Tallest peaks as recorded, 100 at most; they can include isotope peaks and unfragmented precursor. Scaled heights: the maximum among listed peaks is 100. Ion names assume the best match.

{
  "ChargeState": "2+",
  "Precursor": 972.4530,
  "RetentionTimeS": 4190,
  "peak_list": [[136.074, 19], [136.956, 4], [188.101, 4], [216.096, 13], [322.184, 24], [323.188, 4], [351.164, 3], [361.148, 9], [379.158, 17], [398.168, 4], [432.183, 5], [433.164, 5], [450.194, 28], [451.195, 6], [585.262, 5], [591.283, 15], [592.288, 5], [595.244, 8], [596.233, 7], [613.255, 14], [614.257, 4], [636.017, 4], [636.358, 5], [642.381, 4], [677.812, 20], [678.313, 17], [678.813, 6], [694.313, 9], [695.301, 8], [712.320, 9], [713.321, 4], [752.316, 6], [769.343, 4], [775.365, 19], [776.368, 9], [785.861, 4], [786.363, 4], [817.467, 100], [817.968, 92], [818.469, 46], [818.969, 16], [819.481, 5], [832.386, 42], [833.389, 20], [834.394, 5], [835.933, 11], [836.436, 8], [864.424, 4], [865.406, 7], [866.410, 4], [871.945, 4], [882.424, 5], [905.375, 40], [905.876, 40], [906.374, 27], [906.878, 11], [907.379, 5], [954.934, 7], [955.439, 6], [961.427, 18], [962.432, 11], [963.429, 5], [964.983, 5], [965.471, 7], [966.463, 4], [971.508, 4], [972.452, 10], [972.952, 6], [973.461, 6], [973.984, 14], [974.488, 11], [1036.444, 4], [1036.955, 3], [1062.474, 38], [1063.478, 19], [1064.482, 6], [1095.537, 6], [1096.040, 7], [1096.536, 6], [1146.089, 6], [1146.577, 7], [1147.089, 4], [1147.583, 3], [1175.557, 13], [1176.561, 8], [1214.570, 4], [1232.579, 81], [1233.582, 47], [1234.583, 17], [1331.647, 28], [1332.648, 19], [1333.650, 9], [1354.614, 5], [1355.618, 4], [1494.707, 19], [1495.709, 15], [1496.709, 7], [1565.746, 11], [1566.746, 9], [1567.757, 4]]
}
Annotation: 1232.579 [y12], 1233.582 [y12 M+1], 832.386 [y8], 1062.474 [y10], 1331.647 [y13], 450.194 [b4], 322.184 [y2], 833.389 [y8 M+1], 136.074 [Y immonium], 1494.707 [y14], 1332.648 [y13 M+1], 1063.478 [y10 M+1], 775.365 [y7], 961.427 [y9], 379.158 [b3], 1234.583 [y12 M+2], 591.283 [y5], 1495.709 [y14 M+1], 613.255 [b5], 216.096 [b2], 1175.557 [y11], 1565.746 [y15], 962.432 [y9 M+1], 972.452 [precursor 2+], 712.320 [b6], 694.313 [b6-H2O], 776.368 [y7 M+1], 1333.650 [y13 M+2], 1566.746 [y15 M+1], 361.148 [b3-H2O], 695.301 [b6-NH3], 595.244 [b5-H2O], 1176.561 [y11 M+1], 596.233 [b5-NH3], 1496.709 [y14 M+2], 865.406 [b8-NH3], 965.471 [b9-H2O], 752.316 [b7-NH3], 451.195 [b4 M+1], 1064.482 [y10 M+2], 973.461 [precursor 2+ M+2], 972.952 [precursor 2+ M+1], 433.164 [b4-NH3], 834.394 [y8 M+2], 592.288 [y5 M+1], 432.183 [b4-H2O], 963.429 [y9 M+2], 585.262 [a5], 882.424 [b8], 864.424 [b8-H2O], 614.257 [b5 M+1], 188.101 [a2], 1567.757 [y15 M+2], 1214.570 [y12-H2O], 866.410 [b8-NH3 M+1], 398.168 [int. YAY], 323.188 [y2 M+1], 769.343 [b7], 713.321 [b6 M+1], 351.164 [a3]
Assignment: NTYAYVGLTEGPSPGDFR, high, 99%
Calculated mass: 1942.9061 Da
Precursor error: -7.5 ppm
Matched intensity: 57%
Bond coverage: 12 of 17
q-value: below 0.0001
Specificity: one end was not made by the enzyme
Residues the ladder does not order: N1-T2, P12-S13, P14-D16, F17-R18

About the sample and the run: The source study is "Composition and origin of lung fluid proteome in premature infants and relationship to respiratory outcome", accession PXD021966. The analysed material came from Homo sapiens. Recorded for this sample: material: tracheal aspirate; clinical group: intubated premature infant with lung injury. Digestion protease: trypsin. The mass spectrometer used was Q Exactive, with HCD as the fragmentation method.